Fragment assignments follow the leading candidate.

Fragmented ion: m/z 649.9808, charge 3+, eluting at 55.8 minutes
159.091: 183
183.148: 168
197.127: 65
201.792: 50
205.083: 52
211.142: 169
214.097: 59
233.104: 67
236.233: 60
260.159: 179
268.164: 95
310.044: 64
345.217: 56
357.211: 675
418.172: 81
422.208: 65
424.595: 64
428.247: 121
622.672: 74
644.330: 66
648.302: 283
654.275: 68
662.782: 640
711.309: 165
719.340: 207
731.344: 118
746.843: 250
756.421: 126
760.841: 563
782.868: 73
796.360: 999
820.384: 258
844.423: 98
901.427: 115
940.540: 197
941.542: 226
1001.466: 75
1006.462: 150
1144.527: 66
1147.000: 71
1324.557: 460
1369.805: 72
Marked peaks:
- 260.16: y2 +LQ
- 357.21: y3 +P
- 428.25: y4 +A
- 1324.56: b11
- 662.78: b11^2
- 711.31: b12^2 +P
- 760.84: b13^2 +V
- 796.36: b14^2 +A
- 901.43: b16^2 +PL
- 183.15: int. PL-CO
- 197.13: int. PV
- 211.14: int. PL
- 268.16: int. APV
- 159.09: imm. W
Sequence: WQNVHFHC(cam)SGAPVAPLQ
Confidence: 90%
Chemical formula: C88H126N26O23S
Calculated mass: 1946.9210 Da
Precursor mass error: -0.2 ppm
Cleavages seen: 6 of 16
Taxon: Homo sapiens
Order not fixed by the main ion series: W1-A11

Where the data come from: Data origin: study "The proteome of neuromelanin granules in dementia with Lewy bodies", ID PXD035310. Sample from Homo sapiens. The digesting enzyme was trypsin. Fragmentation: HCD; instrument: Orbitrap Fusion Lumos.